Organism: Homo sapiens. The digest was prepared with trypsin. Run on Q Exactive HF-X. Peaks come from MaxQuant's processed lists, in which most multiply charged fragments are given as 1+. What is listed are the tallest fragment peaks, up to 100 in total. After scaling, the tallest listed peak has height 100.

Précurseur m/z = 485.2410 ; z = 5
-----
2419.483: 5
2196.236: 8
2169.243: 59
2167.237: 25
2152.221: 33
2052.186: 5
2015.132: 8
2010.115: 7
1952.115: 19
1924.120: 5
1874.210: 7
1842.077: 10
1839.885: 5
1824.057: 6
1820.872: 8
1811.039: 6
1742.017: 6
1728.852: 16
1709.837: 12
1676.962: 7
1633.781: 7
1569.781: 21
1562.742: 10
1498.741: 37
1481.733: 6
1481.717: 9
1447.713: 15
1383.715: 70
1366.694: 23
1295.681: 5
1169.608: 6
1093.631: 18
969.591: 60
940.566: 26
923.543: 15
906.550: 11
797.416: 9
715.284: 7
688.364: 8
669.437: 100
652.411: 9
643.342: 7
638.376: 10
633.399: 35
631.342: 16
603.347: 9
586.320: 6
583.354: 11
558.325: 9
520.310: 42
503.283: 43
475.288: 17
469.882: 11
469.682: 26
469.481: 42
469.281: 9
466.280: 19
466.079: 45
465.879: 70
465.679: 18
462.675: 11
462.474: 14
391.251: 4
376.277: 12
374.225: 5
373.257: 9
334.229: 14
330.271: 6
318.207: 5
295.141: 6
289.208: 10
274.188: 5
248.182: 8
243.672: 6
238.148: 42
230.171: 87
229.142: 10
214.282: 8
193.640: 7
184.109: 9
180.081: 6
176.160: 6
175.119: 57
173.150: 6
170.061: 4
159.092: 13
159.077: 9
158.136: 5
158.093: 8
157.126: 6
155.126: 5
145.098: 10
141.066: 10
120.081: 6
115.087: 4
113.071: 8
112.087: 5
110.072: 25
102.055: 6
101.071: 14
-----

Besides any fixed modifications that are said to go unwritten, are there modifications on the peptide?
Yes. Reportable: a TMT 6/10/11-plex tag on the N-terminus, oxidation on M10 and a TMT 6/10/11-plex tag on K16.

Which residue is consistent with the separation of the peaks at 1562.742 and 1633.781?
Between the peaks lies a gap of 71.039, matching alanine (A), for which the residue mass is 71.037.

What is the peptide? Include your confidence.
- (tmt)-SWQGTADGGM(ox)MDRDHK(tmt)R, probability 90%
- (tmt)-SWQGTADGGMM(ox)DRDHK(tmt)R, probability 10%
The site of the modification is ambiguous.

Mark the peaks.
Imm-Q 101.071; Imm-H 110.072; Imm-R-NH3 112.087; y_1-NH3 158.093; Imm-W 159.092; y_1 175.119; cleaved tag 230.171; a_1 289.208; a_2 475.288; b_2 503.283; a_3 603.347; b_3 631.342; y_3-NH3 652.411; y_3 669.437; b_4 688.364; y_5-NH3 923.543; y_5 940.566; y_7-NH3 1169.608; y_10-CH4SO 1383.715; y_10 1447.713; y_11-CH4SO 1498.741; y_11 1562.742; y_12-CH4SO 1569.781; y_12 1633.781

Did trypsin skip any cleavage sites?
The number of missed sites is 2: after R13 and K16.

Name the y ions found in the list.
y1, y3, y5, y10, y11 and y12.

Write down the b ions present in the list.
b2, b3 and b4.

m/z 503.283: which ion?
Peak at m/z 503.283, assigned b_2: the first 2 residues (SW), charge 1+.